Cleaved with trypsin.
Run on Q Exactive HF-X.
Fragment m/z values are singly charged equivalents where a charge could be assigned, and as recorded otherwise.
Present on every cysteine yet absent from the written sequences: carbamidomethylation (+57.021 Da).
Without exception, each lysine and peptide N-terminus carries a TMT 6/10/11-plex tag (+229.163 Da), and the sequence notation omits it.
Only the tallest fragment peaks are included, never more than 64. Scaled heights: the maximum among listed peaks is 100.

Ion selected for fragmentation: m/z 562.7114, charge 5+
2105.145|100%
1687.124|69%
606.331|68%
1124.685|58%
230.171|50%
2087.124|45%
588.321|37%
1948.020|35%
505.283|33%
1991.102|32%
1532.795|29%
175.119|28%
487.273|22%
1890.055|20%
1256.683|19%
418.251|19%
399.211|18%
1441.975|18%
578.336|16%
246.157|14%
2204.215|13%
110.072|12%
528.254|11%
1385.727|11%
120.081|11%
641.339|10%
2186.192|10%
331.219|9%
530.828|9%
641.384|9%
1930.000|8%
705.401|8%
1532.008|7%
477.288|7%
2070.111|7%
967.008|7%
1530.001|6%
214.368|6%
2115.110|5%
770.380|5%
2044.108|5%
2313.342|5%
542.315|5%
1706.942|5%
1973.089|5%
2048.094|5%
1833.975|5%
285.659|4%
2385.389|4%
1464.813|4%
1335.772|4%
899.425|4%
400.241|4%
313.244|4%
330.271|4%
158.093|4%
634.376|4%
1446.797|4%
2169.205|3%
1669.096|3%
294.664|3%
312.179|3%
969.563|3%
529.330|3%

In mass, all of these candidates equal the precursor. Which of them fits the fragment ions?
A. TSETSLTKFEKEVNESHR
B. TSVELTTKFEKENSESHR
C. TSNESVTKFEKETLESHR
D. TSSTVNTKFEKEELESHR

Candidate D.

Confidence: 99%
Fragment matches: immonium H at 110.072, immonium F at 120.081, y1-NH3 at 158.093, y1 at 175.119, tag ion at 230.171, y2 at 312.179, b1 at 331.219, y3 at 399.211, b2-H2O at 400.241, b2 at 418.251, a3 at 477.288, b3-H2O at 487.273, b3 at 505.283, y4 at 528.254, a4 at 578.336, b4-H2O at 588.321, b4 at 606.331, int. KFE at 634.376, y5 at 641.339, b5 at 705.401, y6 at 770.380, y7 at 899.425, y8 at 1256.683, y9 at 1385.727, y10 at 1532.795, y11 at 1890.055, y12-H2O at 1973.089, y12 at 1991.102, y13-H2O at 2087.124, y13 at 2105.145, b13 at 2169.205, y14-H2O at 2186.192, y14 at 2204.215